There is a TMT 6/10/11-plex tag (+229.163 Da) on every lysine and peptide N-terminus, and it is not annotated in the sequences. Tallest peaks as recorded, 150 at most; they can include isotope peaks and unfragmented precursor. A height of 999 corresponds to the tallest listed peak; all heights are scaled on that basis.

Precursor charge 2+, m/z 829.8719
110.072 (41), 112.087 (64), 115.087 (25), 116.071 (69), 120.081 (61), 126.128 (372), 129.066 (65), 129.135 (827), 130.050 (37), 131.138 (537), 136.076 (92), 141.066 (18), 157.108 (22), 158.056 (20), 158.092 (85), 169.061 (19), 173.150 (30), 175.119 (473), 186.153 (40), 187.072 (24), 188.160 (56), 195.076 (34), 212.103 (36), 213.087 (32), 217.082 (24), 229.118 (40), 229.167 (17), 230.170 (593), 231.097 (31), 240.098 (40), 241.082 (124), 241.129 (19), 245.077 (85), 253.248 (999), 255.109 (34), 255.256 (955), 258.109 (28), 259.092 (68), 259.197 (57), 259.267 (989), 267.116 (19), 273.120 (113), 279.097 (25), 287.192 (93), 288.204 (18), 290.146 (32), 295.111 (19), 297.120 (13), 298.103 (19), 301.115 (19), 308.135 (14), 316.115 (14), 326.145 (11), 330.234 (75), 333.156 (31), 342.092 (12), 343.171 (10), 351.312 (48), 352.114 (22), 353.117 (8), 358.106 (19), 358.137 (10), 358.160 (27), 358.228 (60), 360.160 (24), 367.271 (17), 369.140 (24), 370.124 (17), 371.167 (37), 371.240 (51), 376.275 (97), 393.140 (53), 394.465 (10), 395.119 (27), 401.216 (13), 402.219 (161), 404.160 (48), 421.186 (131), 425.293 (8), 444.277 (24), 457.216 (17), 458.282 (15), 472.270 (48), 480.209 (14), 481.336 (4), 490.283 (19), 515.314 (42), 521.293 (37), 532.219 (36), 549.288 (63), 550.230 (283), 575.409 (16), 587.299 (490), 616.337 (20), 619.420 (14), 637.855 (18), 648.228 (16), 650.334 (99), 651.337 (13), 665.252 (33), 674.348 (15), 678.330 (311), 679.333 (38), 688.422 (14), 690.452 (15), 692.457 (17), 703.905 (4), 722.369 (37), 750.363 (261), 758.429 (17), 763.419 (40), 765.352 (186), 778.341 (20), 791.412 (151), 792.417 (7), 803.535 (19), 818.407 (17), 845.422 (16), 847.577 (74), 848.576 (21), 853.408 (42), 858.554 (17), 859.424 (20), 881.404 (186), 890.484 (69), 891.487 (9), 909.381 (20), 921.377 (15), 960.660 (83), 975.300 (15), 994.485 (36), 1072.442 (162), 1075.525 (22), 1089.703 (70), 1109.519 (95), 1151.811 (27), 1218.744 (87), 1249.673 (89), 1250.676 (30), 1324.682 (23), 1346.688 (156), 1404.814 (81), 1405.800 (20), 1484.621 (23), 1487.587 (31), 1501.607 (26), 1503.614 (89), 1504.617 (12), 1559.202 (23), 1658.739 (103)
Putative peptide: GANDYMLDEMDR
Confidence: confident, 99%
Alternatives: none close
PTMs: only the fixed ones; Calculated mass: 1657.7279 Da; Precursor mass error: +0.8 ppm; Explained intensity: 44%; Bond coverage: 11 of 11
Matched peaks: 129.135 -> reporter, 230.170 -> whole tag, 131.138 -> reporter, 587.299 -> b4+, 175.119 -> y1+, 126.128 -> reporter, 550.230 -> y4+, 750.363 -> b5+, 881.404 -> b6+, 1072.442 -> y8+, 421.186 -> y3+, 273.120 -> y2-NH3+, 1658.739 -> parent+, 1109.519 -> b8+, 287.192 -> b1+, 136.076 -> imm Y, 158.092 -> y1-NH3+, 330.234 -> a2+, 112.087 -> imm R-NH3, 358.228 -> b2+, 259.197 -> a1+, 393.140 -> internal-NDY, 404.160 -> y3-NH3+, 472.270 -> b3+, 853.408 -> a6+, 722.369 -> a5+, 532.219 -> y4-H2O+, 994.485 -> b7+, 665.252 -> y5+, 290.146 -> y2+, 358.160 -> internal-LDE, 360.160 -> internal-MLD, 444.277 -> a3+, 1484.621 -> b11+, 157.108 -> y1-H2O+, 909.381 -> y7+, 778.341 -> y6+, 301.115 -> internal-AND, 648.228 -> y5-NH3+

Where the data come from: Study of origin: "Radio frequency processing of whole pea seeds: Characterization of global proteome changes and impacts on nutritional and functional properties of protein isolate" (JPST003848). The sample under study is from Lathyrus oleraceus subsp. oleraceus. The sample: material: seed protein isolate. Peptides were produced with trypsin as the protease. Instrument | Q Exactive.